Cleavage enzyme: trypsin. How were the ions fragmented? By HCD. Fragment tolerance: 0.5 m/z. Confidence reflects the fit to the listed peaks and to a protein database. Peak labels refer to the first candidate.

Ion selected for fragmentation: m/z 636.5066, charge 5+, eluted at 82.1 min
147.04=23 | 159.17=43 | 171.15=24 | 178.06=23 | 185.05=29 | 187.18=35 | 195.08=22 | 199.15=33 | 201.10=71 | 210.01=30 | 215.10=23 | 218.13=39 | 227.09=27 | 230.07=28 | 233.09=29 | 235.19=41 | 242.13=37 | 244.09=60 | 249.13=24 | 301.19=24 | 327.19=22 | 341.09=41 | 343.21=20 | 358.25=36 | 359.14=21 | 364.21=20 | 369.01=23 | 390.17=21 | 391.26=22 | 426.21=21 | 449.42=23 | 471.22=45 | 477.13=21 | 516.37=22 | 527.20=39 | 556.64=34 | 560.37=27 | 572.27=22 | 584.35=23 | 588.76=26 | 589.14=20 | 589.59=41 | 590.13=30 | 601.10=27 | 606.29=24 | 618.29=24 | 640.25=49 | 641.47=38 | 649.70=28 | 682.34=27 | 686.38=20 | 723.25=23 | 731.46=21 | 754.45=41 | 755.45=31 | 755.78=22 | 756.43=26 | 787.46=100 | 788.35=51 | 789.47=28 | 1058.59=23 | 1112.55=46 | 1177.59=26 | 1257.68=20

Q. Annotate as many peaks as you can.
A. 147.04 is y1 | 171.15 is b3++ | 201.10 is y2-NH3 | 218.13 is y2 | 227.09 is b2-NH3 | 244.09 is b2 | 301.19 is y3-H2O | 341.09 is b3 | 390.17 is y4 | 477.13 is y5 | 527.20 is b5 | 572.27 is b10++ | 588.76 is y11++ | 606.29 is y6-H2O | 640.25 is b6 | 755.78 is y14++ | 787.46 is b7 | 788.35 is b7 M+1 | 1257.68 is b11

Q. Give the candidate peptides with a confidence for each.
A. KDPEGLFLQDNIVAEFSVDENGHM(+15.99)SATAK
Match probability: 98%

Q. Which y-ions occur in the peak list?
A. y1, y2, y4, y5, y11 and y14.

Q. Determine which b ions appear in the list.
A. b2, b3, b5, b6, b7, b10 and b11.